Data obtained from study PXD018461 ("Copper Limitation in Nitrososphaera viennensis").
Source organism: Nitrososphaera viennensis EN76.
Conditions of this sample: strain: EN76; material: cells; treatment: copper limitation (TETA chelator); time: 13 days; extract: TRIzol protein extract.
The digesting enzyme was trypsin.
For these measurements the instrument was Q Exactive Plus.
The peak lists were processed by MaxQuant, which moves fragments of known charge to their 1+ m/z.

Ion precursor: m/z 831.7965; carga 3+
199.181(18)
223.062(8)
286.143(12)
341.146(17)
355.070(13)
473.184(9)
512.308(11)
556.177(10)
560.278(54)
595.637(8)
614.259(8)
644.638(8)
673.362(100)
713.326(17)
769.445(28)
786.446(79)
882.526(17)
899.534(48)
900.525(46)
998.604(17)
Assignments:
560.278 → y5
673.362 → y6 +I
786.446 → y7 +I
899.534 → y8 +I
998.604 → y9 +V
512.308 → b5
769.445 → b8 +LSG
882.526 → b9 +I
199.181 → a2
341.146 → int PNE
614.259 → int PNEC[Carbamidomethyl]L
713.326 → int PNEC[Carbamidomethyl]LV
First choice: LLEGVLSGIPNEC[Carbamidomethyl]LVIIISNSPR - strong, 90%
Elemental formula: C110H189N29O34S
Share of listed intensity explained: 79%
Bonds covered: 8 of 22
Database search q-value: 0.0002
Species: Nitrososphaera viennensis
Precursor neutral mass: 2492.368 Da